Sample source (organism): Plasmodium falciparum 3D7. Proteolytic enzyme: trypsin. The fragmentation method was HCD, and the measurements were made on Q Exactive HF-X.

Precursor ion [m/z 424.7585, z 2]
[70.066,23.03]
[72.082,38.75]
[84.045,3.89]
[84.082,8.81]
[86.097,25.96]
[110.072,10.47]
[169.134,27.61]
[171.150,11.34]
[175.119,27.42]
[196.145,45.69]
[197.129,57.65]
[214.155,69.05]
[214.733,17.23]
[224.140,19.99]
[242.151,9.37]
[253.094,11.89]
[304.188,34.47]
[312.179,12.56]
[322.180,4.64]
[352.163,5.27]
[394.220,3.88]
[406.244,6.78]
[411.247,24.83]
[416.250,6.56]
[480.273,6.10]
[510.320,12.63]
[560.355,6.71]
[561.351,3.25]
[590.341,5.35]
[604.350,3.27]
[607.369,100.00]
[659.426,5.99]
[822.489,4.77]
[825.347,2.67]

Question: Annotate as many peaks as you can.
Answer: 175.119 y1; 312.179 y2; 411.247 y3; 510.320 y4; 607.369 y5; 304.188 y5 2+; 242.151 b2; 394.220 y3-NH3; 590.341 y5-NH3; 224.140 b2-H2O; 322.180 b3-NH3; 214.155 a2; 416.250 parent-NH3 2+; 169.134 internal PV-CO; 197.129 internal PV; 70.066 immonium P; 72.082 immonium V; 84.045 immonium Q-NH3; 86.097 immonium L/I; 110.072 immonium H

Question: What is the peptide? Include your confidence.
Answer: QLPVVHR
Match probability: 0.99

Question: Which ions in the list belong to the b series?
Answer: b2.

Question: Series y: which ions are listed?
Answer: y1, y2, y3, y4 and y5.